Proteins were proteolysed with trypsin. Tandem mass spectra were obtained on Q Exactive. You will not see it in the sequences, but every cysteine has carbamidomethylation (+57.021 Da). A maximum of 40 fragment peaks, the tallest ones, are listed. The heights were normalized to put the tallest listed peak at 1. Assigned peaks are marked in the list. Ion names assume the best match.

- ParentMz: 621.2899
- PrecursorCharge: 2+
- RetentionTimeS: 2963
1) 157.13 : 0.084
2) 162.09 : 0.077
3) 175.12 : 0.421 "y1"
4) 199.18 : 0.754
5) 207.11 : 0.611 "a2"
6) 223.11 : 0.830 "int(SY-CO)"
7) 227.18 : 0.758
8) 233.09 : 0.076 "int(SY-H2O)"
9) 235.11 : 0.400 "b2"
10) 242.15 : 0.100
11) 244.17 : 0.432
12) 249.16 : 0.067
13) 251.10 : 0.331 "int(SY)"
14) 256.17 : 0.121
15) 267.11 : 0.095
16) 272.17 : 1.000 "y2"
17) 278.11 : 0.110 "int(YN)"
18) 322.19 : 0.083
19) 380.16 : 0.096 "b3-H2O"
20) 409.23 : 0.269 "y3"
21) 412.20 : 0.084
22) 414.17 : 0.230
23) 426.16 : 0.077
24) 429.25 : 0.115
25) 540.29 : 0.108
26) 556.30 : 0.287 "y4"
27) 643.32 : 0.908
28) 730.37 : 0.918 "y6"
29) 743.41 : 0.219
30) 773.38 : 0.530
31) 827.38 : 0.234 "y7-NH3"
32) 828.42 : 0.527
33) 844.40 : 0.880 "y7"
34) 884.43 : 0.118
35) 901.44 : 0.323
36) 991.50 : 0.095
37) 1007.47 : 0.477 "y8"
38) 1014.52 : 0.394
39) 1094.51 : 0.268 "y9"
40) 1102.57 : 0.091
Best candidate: FSYNSSFHPR
Conf.: confident
Modifications: none | Chemical formula: C57H76N16O16 | Calculated mass: 1240.5625 Da | Mass error: +2.2 ppm | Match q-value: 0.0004 | Observed mass: 1240.565 Da